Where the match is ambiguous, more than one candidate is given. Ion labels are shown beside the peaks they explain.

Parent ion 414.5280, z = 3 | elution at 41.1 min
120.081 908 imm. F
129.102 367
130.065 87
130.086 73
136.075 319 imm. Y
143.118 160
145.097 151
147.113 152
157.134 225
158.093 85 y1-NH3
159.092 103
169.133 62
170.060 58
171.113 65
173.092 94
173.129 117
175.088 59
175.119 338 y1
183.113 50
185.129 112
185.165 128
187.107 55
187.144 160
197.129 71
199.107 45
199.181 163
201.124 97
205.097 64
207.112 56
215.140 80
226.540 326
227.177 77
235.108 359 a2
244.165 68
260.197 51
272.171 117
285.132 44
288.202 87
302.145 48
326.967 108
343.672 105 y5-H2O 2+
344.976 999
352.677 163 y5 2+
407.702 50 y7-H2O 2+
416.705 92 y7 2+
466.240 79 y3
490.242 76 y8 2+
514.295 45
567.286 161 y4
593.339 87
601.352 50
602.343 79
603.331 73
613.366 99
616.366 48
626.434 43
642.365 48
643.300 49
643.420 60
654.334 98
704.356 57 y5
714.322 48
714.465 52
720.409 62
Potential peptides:
  DFFGAHTYQR - 99%
Modifications: none
Chemical formula: C57H76N16O16
Theoretical neutral mass: 1240.5625 Da
Precursor mass error: -0.3 ppm
Intensity explained: 33%
Observed mass: 1240.562 Da

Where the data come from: The sample: material: tomb wall material. Protease used: trypsin. The data come from Orbitrap Exploris 480.